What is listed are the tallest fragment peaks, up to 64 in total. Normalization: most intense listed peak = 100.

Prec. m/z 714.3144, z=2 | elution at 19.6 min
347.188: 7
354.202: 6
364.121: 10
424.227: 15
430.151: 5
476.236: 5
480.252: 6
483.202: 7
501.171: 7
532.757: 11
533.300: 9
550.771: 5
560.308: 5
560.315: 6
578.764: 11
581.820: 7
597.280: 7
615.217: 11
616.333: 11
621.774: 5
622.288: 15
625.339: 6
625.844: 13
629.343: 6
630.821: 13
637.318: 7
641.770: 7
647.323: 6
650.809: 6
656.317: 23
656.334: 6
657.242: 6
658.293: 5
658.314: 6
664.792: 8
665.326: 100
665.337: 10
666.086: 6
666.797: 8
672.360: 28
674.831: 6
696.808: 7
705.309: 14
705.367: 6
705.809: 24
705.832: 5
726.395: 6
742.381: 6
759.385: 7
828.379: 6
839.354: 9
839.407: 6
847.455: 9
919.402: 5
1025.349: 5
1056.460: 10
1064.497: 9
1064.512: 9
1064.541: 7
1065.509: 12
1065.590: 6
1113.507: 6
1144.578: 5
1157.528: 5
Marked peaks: 347.188 y3+ | 476.236 y4+ | 672.360 y6+ | 839.354 y7+ | 1064.497 y9+ | 532.757 y9++ | 630.821 y11++ | 364.121 b3+ | 1065.590 y10-H3PO4+ | 533.300 y10-H3PO4++ | 581.820 y11-H3PO4++ | 658.293 b6-H3PO4+ | 665.326 p-H3PO4++ | 705.309 p-H2O++ | 705.809 p-NH3++
Hits:
#1 S[+79.9663]PVPKS[+79.9663]PVEEAK - 99%
Chemical formula: C56H96N14O25P2
Calculated mass: 1426.6146 Da
Precursor mass error: -0.3 ppm
Explained intensity: 41%
Protein: Neurofilament medium polypeptide (NEFM, P07197)
Protein positions: 680-691
Neutral mass: 1426.614 Da
Order not fixed by the main ion series: P2-V3, P4-K5, P7-V8, E10-K12

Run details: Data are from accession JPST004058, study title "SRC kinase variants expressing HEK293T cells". Source species: Homo sapiens. Conditions of this sample: strain: HEK293T; material: cell lysate; extract: TiO2 phosphopeptide enrichment. Digested with trypsin.